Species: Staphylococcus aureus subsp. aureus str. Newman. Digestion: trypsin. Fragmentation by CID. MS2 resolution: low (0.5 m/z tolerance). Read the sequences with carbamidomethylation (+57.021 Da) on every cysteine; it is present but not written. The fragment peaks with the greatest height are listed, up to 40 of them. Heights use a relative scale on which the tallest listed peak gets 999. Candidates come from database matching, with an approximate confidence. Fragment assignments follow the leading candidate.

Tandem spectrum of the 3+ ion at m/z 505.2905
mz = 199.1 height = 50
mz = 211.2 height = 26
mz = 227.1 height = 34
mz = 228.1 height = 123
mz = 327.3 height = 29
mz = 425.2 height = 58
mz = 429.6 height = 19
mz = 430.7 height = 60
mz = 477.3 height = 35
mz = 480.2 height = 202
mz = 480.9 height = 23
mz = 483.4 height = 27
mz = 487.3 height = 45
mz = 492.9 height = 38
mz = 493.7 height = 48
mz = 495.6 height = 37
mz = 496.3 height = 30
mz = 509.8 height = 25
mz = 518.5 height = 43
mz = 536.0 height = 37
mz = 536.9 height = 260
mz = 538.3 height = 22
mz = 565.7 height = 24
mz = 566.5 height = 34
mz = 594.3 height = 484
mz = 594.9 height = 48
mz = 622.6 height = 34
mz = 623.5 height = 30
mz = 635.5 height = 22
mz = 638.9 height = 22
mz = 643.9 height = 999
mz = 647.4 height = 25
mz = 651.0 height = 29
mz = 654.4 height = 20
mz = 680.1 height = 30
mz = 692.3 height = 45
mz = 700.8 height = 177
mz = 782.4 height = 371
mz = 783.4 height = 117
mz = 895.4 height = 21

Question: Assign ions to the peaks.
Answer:
* 228.1 = b2
* 327.3 = b3
* 430.7 = y9^2
* 480.2 = y10^2
* 536.9 = y11^2
* 594.3 = y12^2
* 643.9 = y13^2
* 647.4 = y7
* 654.4 = b6
* 700.8 = y14^2

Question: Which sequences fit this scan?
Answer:
* LNVDLVNVHAAGGVK(+8.01) (0.99)